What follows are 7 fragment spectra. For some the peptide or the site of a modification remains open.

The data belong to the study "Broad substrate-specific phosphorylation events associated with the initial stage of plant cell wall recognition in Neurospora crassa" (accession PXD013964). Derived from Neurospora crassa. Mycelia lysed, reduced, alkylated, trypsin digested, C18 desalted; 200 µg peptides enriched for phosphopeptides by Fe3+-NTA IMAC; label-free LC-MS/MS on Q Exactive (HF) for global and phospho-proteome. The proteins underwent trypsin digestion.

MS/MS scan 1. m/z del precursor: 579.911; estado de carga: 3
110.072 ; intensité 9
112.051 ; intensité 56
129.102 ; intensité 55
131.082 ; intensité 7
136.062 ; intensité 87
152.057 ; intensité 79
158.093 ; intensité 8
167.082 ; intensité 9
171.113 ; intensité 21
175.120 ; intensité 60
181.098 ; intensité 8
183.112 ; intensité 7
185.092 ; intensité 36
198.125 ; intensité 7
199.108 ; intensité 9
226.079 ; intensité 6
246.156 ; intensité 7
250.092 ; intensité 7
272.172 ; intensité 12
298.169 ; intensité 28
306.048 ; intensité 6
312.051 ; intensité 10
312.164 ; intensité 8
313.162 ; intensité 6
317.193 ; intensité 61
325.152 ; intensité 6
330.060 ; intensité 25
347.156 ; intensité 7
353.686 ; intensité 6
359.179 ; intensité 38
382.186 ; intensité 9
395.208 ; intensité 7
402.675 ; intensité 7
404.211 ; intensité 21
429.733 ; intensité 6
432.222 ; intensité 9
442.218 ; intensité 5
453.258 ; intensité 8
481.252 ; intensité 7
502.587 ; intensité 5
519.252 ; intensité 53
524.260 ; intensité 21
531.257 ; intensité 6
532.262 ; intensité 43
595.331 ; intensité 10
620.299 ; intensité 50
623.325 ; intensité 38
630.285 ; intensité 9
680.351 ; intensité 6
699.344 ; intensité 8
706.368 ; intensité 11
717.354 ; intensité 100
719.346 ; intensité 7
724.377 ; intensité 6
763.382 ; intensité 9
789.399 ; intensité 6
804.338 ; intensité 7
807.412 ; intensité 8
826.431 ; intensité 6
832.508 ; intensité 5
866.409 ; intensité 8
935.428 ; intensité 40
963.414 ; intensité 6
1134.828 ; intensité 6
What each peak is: y(7) = 717.354; y(3) = 317.193; y(1) = 175.120; y(5) = 519.252; y(6) = 620.299; y(7)++ = 359.179; y(4) = 432.222; y(7)-H2O = 699.344; y(1)-NH3 = 158.093; y(2) = 246.156
Proposed sequence: S[+79.9663]ASRAS[+79.9663]VTTPTSDAAR - very low; alternatively S[+79.9663]ASRASVT[+79.9663]TPTSDAAR - very low; alternatively SAS[+79.9663]RAS[+79.9663]VTTPTSDAAR - very low; alternatively SASRAS[+79.9663]VTT[+79.9663]PTSDAAR - very low
Same sequence; the site is what is uncertain.

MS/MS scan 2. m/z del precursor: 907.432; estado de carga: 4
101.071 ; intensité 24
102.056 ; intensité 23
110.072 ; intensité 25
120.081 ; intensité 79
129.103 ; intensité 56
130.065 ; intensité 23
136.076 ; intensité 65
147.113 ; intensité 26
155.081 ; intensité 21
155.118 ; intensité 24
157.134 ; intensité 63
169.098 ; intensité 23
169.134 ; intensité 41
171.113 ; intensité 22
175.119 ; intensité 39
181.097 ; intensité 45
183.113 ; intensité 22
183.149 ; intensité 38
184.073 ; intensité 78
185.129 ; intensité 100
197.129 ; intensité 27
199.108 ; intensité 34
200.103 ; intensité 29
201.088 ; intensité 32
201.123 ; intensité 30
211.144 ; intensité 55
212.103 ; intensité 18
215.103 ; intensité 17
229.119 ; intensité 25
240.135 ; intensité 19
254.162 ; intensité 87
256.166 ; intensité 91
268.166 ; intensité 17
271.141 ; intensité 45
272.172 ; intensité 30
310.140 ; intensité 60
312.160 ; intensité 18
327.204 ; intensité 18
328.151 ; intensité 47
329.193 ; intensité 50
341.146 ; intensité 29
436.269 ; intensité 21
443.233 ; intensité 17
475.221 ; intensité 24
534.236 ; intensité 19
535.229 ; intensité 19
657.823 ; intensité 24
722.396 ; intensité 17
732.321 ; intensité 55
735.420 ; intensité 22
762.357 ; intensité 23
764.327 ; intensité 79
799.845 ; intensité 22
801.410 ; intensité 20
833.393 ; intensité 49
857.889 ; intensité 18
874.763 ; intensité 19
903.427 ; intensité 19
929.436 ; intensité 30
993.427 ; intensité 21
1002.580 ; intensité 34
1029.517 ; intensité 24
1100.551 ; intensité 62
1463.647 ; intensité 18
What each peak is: internal LAA = 256.166; b(2) = 254.162; immonium F = 120.081; y(16)++ = 764.327; b(10) = 1100.551; internal PTE-H2O = 310.140; y(3) = 329.193; b(7) = 833.393; internal PTE = 328.151; internal AAQ = 271.141; y(1) = 175.119; b(10)-H3PO4 = 1002.580; internal PGAD = 341.146; immonium H = 110.072; b(9) = 1029.517; immonium Q = 101.071; internal PTEF = 475.221; immonium E = 102.056; b(6) = 762.357; b(7)-H3PO4 = 735.420; y(17)++ = 799.845; y(10) = 993.427; b(4)-H3PO4 = 436.269; internal PGADGH = 535.229; internal AAP = 240.135; y(16)-CH4SO = 1463.647; y(4) = 443.233; internal APV = 268.166
Proposed sequence: RPS[+79.9663]ILDAPVAPTEFLAAQAAPGADGHGMGM[+15.9949]SANPGR - low; alternatively RPS[+79.9663]ILDAPVAPTEFLAAQAAPGADGHGM[+15.9949]GMSANPGR - low
Same sequence; the site is what is uncertain.

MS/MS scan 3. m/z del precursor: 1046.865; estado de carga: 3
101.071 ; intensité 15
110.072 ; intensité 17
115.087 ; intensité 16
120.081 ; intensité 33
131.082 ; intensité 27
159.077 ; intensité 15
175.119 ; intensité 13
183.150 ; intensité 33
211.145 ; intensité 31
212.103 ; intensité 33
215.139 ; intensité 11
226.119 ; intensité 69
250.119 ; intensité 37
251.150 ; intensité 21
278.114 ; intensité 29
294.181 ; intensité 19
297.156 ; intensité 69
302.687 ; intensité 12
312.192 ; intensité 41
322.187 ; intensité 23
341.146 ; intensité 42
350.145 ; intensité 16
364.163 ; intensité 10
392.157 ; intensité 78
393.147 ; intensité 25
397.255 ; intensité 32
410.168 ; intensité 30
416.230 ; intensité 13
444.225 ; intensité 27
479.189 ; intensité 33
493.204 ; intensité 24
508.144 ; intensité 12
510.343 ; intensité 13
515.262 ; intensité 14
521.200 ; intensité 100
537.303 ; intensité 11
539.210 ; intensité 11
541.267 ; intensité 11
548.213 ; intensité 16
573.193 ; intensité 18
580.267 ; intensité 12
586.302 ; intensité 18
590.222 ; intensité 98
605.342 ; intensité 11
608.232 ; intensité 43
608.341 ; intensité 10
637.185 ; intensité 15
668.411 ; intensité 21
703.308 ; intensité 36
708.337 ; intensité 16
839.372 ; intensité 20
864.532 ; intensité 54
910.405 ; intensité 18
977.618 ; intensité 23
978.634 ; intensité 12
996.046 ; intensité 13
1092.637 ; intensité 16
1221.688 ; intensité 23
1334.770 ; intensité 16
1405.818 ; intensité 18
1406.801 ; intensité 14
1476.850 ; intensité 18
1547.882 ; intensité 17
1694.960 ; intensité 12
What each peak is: internal PQA = 297.156; y(8) = 864.532; internal PNE = 341.146; internal PIT = 312.192; immonium F = 120.081; y(3) = 397.255; b(4)-H3PO4 = 410.168; internal PQAF = 444.225; y(9) = 977.618; y(11) = 1221.688; internal ALH = 322.187; y(6) = 668.411; internal PIT-H2O = 294.181; y(13) = 1405.818; internal PQAFAA = 586.302; y(14) = 1476.850; immonium H = 110.072; y(15) = 1547.882; y(12) = 1334.770; y(10) = 1092.637; b(5) = 637.185; immonium Q = 101.071; internal PQAFA = 515.262; y(4) = 510.343; y(19)++ = 996.046; b(4) = 508.144; y(16) = 1694.960; internal PVSALH = 605.342; b(5)-H3PO4 = 539.210; internal PITPQ = 537.303; internal PNESL = 541.267; internal PITPQA = 608.341
Proposed sequence: [+42.0106]-SS[+79.9663]PNESLPITPQAFAAALEDLPVSALHLK - fairly high; alternatively [+42.0106]-S[+79.9663]SPNESLPITPQAFAAALEDLPVSALHLK - very low
Same sequence; the site is what is uncertain.

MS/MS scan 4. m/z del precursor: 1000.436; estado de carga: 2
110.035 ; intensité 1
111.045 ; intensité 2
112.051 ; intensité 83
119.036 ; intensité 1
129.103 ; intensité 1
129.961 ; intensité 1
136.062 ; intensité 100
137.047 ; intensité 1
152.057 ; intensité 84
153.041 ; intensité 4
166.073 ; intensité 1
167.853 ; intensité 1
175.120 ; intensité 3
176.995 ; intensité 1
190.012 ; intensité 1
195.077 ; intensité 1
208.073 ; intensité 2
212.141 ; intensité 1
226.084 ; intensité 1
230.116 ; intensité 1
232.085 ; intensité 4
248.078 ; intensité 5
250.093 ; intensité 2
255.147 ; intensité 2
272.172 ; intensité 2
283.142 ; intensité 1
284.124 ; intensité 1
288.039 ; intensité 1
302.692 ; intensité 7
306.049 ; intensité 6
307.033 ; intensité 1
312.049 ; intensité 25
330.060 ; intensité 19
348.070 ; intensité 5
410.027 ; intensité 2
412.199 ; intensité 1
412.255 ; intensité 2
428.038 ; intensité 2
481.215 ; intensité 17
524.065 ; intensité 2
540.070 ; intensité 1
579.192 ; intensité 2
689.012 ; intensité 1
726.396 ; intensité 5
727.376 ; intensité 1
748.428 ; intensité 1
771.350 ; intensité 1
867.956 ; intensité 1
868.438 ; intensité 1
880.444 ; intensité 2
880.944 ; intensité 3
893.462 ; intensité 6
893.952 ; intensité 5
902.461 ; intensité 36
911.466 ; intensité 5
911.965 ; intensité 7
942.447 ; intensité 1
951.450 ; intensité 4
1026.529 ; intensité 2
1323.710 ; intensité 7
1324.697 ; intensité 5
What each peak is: y(13) = 1323.710; y(7) = 726.396; prec-H3PO4++ = 951.450; y(1) = 175.120; y(10) = 1026.529; b(5)-H3PO4 = 579.192; y(2) = 272.172; y(2)-NH3 = 255.147; b(4)-H3PO4 = 412.199; y(17)-H3PO4++ = 867.956
Proposed sequence: S[+79.9663]REGS[+79.9663]PTVAQTPQAGTPR - fairly high

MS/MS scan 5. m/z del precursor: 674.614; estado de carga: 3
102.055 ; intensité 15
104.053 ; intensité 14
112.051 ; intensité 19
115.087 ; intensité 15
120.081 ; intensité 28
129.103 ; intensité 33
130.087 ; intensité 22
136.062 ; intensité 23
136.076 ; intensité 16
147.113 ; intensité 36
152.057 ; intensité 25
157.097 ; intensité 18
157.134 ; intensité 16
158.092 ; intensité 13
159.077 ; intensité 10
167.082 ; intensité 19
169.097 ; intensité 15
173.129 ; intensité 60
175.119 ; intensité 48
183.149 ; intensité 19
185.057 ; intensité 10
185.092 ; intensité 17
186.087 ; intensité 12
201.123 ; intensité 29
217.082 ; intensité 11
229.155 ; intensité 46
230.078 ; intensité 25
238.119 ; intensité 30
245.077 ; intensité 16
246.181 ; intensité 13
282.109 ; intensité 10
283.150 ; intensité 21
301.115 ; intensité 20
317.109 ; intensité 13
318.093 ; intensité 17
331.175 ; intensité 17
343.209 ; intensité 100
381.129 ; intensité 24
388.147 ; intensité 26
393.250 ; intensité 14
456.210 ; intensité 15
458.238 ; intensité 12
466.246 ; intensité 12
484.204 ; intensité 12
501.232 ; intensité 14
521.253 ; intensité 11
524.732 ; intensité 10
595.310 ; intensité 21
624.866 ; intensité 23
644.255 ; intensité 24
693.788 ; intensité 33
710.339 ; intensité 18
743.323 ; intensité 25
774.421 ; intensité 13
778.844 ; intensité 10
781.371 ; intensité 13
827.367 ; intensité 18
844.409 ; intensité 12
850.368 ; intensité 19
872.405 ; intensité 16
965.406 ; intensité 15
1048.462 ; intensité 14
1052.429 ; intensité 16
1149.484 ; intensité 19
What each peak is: a(2) = 173.129; y(2)-NH3 = 229.155; y(1) = 147.113; y(1)-H2O = 129.103; b(2) = 201.123; immonium F = 120.081; internal SDNA = 388.147; y(1)-NH3 = 130.087; y(5) = 595.310; internal DNA = 301.115; y(6) = 710.339; internal DSD = 318.093; immonium E = 102.055; b(5) = 501.232; y(3) = 393.250; y(7) = 781.371; y(2) = 246.181; internal SDN = 317.109; b(5)-NH3 = 484.204
Proposed sequence: LSDNAIDETS[+79.9663]DADSDFVK - medium; alternatively LSDNAIDET[+79.9663]SDADSDFVK - very low
Same sequence; the site is what is uncertain.

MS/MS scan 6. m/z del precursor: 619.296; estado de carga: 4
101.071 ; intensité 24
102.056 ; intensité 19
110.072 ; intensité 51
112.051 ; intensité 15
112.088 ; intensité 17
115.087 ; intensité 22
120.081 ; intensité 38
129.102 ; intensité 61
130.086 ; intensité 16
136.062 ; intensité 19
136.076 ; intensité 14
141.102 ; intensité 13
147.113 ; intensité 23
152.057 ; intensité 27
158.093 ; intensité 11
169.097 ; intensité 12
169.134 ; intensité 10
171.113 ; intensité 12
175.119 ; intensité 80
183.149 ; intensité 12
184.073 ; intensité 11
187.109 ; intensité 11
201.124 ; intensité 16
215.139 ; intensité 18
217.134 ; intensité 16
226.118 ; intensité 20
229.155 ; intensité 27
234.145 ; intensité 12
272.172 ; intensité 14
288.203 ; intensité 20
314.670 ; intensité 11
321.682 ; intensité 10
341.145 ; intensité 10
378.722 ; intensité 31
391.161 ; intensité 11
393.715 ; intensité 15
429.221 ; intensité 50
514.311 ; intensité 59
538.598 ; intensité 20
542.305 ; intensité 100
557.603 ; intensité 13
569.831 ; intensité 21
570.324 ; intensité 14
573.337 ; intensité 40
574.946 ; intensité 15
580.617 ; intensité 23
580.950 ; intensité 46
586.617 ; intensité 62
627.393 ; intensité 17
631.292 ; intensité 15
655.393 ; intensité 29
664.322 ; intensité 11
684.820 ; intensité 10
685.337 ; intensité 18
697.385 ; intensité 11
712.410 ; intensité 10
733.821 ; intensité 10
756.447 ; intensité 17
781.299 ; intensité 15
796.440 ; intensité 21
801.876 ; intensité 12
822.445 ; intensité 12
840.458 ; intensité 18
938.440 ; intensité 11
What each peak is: b(5) = 542.305; y(1) = 175.119; a(5) = 514.311; immonium H = 110.072; b(4) = 429.221; y(5) = 573.337; b(7)++ = 378.722; b(6) = 655.393; immonium Q = 101.071; y(2) = 288.203; immonium E = 102.056; y(8)-H3PO4 = 840.458; immonium R-NH3 = 112.088; a(6) = 627.393; b(7) = 756.447; b(3)++ = 158.093; y(8) = 938.440; y(6)-H3PO4++ = 321.682; internal PQD = 341.145
Proposed sequence: RSANLITPQDSSHEPTS[+79.9663]PTSLR - fairly high

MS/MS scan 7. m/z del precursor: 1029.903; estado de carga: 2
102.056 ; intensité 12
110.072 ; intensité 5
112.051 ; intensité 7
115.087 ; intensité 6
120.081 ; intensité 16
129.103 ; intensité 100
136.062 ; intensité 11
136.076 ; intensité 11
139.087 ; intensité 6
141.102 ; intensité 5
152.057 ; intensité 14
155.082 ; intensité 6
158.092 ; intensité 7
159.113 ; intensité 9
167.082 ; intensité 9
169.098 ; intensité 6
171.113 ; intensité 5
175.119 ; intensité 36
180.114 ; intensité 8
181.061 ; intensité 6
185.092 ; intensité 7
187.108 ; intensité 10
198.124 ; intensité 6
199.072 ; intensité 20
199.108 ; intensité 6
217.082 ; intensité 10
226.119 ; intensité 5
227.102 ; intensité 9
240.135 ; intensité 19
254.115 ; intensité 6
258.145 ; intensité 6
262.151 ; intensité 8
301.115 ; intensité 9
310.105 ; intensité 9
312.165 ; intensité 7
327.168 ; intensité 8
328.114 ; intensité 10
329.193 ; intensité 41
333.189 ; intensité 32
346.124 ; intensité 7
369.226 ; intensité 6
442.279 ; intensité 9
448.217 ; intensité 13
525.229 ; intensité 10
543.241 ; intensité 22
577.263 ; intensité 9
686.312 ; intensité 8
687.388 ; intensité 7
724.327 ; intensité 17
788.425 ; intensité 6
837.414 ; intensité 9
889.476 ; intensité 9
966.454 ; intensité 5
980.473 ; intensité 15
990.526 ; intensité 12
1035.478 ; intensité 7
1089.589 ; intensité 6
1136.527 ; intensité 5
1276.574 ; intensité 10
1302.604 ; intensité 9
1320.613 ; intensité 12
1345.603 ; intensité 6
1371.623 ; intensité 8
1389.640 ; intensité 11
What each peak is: y(1) = 175.119; y(3) = 333.189; b(5)-H3PO4 = 543.241; b(2)-H2O = 199.072; y(6) = 724.327; immonium F = 120.081; y(4) = 448.217; a(1) = 102.056; y(12)-H3PO4 = 1320.613; b(2) = 217.082; b(3)-H2O = 328.114; y(7) = 837.414; y(5) = 577.263; y(2) = 262.151; y(9)-H3PO4 = 1035.478; y(1)-NH3 = 158.092; b(3) = 346.124; y(10)-H3PO4 = 1136.527; y(8) = 966.454
Proposed sequence: [+42.0106]-SSEKS[+79.9663]PSTS[+79.9663]EIFEDASR - fairly high; alternatively [+42.0106]-SSEKS[+79.9663]PST[+79.9663]SEIFEDASR - very low
Same sequence; the site is what is uncertain.